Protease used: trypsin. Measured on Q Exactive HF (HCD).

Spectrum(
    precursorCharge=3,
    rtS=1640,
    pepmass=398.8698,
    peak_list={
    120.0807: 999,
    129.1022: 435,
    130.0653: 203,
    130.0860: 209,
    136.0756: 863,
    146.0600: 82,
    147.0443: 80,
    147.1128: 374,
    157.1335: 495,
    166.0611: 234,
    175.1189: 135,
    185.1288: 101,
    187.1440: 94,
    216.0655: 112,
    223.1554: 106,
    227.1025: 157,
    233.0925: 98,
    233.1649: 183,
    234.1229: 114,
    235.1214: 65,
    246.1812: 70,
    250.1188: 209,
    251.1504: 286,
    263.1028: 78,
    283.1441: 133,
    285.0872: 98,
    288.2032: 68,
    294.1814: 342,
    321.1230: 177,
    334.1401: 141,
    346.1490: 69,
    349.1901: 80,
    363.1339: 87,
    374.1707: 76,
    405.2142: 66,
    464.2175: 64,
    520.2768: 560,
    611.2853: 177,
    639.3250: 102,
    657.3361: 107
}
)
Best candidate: NYFIHPEFK, very strong, 99%
Formula: C59H79N13O14
Monoisotopic mass: 1193.5869 Da
Share of listed intensity explained: 60%
Bond coverage: 4 of 8
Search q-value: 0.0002
Precursor neutral mass: 1193.588 Da
Residues whose order the peaks leave open: N1-I4, P6-E7
Assignments:
F immonium 120.0807
y1-H2O+ 129.1022
y1-NH3+ 130.0860
Y immonium 136.0756
y1+ 147.1128
int(IH-CO) 223.1554
int(PE) 227.1025
a2+ 250.1188
int(IH) 251.1504
y2+ 294.1814
int(PEF) 374.1707
y3-H2O+ 405.2142
y4+ 520.2768
y5-H2O+ 639.3250
y5+ 657.3361